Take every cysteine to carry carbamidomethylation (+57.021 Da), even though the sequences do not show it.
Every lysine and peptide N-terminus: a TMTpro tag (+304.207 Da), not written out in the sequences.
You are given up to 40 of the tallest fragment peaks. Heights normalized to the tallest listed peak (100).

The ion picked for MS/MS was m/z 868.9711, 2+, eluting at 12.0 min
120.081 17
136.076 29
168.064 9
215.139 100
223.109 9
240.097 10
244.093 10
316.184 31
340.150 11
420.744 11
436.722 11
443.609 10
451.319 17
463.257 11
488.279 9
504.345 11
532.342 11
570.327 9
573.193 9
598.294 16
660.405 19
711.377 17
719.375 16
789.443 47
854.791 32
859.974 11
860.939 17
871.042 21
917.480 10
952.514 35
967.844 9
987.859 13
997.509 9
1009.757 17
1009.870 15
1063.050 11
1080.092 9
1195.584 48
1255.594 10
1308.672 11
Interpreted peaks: 215.14 [y(2)], 316.18 [y(3)], 532.34 [b(2)], 660.41 [b(3)], 789.44 [b(4)], 952.51 [b(5)], 1195.58 [b(7)], 1308.67 [b(8)], 504.35 [a(2)], 859.97 [precursor-H2O++], 244.09 [internal-QD], 136.08 [Y immonium]
Candidate: QVQEYQDLLTPV
Certainty: almost certain, 99%
Competing matches: -
Monoisotopic mass: 1735.9317 Da

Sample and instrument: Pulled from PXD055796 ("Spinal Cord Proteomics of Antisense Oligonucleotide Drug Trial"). Organism(s): Homo sapiens. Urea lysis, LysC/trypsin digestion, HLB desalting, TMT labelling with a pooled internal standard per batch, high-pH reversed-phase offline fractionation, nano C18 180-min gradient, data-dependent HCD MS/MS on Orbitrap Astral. Experimental condition: run type: fraction series; material: spinal cord tissue; extract: high-pH reversed-phase peptide fraction; fraction: 60. The peptides come from proteins digested with trypsin. Acquisition: HCD on Orbitrap Astral.